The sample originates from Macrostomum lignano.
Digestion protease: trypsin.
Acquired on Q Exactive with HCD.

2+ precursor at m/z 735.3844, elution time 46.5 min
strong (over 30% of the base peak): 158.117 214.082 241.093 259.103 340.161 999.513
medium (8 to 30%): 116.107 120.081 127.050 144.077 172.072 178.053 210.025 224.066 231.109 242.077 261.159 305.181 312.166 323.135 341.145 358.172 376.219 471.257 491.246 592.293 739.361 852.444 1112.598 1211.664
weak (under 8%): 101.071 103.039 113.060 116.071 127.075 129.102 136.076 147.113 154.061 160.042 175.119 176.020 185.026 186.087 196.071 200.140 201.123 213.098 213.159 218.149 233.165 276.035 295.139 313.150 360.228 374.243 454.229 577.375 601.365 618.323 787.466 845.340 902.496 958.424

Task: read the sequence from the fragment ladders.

Taking the precursor at m/z 735.3844 with its charge of 2+, we get a neutral mass of 1468.754 Da.

y series from the C-terminal end, starting value H2O + H+ (19.018):
y1 147.113: +128.095 = K
y2 218.149: +71.036 = A
y3 305.181: +87.032 = S
y4 376.219: +71.038 = A
y5 491.246: +115.027 = D
y6 592.293: +101.047 = T
y7 739.361: +147.068 = F
y8 852.444: +113.083 = L/I
y9 999.513: +147.069 = F
y10 1112.598: +113.085 = L/I
y11 1211.664: +99.066 = V
Spacing between the final y ion and MH+: 258.10 = a mass that would fit E + E

The b series is read from the N-terminus and starts from a proton (1.007):
b1 172.072: +171.065 = N with the terminal +57.02
b2 259.103: +87.031 = S
b3 358.172: +99.069 = V
b4 471.257: +113.085 = L/I
b5 618.323: +147.066 = F

Peptide matched to the spectrum: (+57.02)-NSVLFLFTDASAK, computed mass 1468.756 Da. Caveat: nothing in these steps tells L from I.

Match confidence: strong, 85%
Annotation: 241.093 [b2-18]; 259.103 [b2]; 340.161 [b3-18]; 999.513 [y9]; 1112.598 [y10]; 852.444 [y8]; 739.361 [y7]; 376.219 [y4]; 358.172 [b3]; 592.293 [y6]; 231.109 [a2]; 144.077 [a1]; 261.159 [LF internal]; 341.145 [b3-17]; 120.081 [imm F]; 305.181 [y3]; 471.257 [b4]; 491.246 [y5]; 1211.664 [y11]; 242.077 [b2-17]; 172.072 [b1]; 147.113 [y1]; 233.165 [LF-28 internal]; 129.102 [y1-18]; 360.228 [VLF internal]; 454.229 [b4-17]; 218.149 [y2]; 618.323 [b5]; 374.243 [LFL internal]; 201.123 [y2-17]; 213.159 [VL internal]; 200.140 [y2-18]